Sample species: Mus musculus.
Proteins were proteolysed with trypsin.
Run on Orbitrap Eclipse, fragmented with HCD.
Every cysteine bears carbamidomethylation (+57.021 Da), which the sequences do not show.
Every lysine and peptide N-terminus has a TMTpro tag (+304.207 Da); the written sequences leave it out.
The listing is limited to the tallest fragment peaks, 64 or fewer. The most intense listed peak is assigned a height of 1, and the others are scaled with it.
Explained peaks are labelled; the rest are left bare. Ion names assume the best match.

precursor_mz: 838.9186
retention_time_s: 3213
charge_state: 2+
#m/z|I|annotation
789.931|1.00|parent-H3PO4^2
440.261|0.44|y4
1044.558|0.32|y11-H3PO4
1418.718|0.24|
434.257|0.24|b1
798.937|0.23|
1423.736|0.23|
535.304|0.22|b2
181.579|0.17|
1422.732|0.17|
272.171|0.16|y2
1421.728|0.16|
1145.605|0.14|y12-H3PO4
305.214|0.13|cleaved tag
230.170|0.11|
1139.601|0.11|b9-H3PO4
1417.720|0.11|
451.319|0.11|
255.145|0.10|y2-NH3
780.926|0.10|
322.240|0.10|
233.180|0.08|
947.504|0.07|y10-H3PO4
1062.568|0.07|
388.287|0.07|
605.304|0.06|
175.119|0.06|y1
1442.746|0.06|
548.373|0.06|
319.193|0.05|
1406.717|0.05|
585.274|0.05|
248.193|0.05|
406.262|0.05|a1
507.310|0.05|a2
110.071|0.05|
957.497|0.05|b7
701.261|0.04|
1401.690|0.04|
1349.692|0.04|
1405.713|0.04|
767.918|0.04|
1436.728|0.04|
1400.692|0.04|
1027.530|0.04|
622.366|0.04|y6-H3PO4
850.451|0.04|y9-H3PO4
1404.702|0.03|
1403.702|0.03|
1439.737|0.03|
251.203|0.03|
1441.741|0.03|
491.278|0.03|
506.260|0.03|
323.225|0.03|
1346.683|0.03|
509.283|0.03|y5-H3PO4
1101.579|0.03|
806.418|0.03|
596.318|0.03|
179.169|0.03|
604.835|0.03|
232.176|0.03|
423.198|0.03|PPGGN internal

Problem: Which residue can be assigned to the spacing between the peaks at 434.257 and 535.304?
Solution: That is a gap of 101.047, so it matches threonine (T) (residue mass 101.048).

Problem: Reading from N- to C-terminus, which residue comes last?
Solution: R (arginine).

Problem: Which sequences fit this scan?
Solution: ETPPGGNLS(+79.97)PAPR (prob. 0.99)